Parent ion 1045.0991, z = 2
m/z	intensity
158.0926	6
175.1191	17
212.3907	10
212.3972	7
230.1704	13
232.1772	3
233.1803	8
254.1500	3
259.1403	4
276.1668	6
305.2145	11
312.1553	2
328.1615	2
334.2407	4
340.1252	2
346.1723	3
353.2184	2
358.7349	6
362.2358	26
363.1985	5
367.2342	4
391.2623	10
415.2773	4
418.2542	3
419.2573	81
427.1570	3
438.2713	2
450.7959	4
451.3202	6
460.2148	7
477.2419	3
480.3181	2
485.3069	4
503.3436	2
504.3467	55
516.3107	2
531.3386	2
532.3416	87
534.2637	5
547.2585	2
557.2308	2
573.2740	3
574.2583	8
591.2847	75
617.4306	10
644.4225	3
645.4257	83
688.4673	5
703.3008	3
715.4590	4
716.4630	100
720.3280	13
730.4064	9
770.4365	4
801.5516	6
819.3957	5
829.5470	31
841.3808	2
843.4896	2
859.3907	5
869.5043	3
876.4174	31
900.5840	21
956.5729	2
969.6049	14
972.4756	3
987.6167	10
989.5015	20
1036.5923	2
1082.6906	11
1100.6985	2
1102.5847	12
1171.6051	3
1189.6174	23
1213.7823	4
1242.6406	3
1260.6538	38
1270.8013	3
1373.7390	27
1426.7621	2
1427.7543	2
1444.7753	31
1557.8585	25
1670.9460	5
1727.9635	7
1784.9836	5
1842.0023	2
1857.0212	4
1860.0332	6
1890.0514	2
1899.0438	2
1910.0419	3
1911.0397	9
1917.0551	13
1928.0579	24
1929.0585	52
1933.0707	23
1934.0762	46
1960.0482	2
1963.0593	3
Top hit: (tmtpro)-GGILAIASLIGVEGGNSTR, 99%
PTMs: a TMTpro tag on the N-terminus; Chemical formula: C84[13C]7H158N24[15N]2O29; Precursor error: -1.3 ppm; Explained intensity: 75%; Bonds covered: 18 of 18; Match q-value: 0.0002; From protein: Serine/threonine-protein kinase mTOR (Mtor, P42346); Taxon: Rattus norvegicus; Neutral mass: 2088.184 Da; Order taken from the database: none
Peak annotations: {"b_5": 716.4630, "b_3": 532.3416, "b_4": 645.4257, "b_2": 419.2573, "y_6": 591.2847, "a_3": 504.3467, "y_13": 1260.6538, "y_15": 1444.7753, "b_6": 829.5470, "y_9": 876.4174, "y_14": 1373.7390, "b_1": 362.2358, "y_16": 1557.8585, "y_12": 1189.6174, "b_7": 900.5840, "y_10": 989.5015, "y_1": 175.1191, "b_8-H2O": 969.6049, "y_7": 720.3280, "y_11": 1102.5847, "intact tag": 305.2145, "b_9-H2O": 1082.6906, "a_2": 391.2623, "a_4": 617.4306, "b_8": 987.6167, "y_6-NH3": 574.2583, "y_18": 1727.9635, "y_4-NH3": 460.2148, "y_1-NH3": 158.0926, "a_6": 801.5516, "y_2": 276.1668, "y_3": 363.1985, "y_8": 819.3957, "y_17": 1670.9460, "y_5": 534.2637, "a_5": 688.4673, "y_9-NH3": 859.3907, "y_2-NH3": 259.1403, "b_10": 1213.7823, "a_1": 334.2407, "y_4": 477.2419, "y_12-H2O": 1171.6051, "y_6-H2O": 573.2740, "y_13-H2O": 1242.6406, "y_7-NH3": 703.3008, "y_3-NH3": 346.1723, "y_10-NH3": 972.4756, "b_11": 1270.8013, "precursor-NH3++": 1036.5923, "b_9": 1100.6985, "y_15-NH3": 1427.7543, "y_15-H2O": 1426.7621}

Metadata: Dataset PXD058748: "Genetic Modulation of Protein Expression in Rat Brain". Organism: Rattus norvegicus. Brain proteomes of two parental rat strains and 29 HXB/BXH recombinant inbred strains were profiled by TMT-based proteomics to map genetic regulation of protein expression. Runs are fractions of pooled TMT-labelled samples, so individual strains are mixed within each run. The sample: material: whole brain. Peptides were generated by digestion with trypsin. Fragmentation: HCD; instrument: Orbitrap Fusion.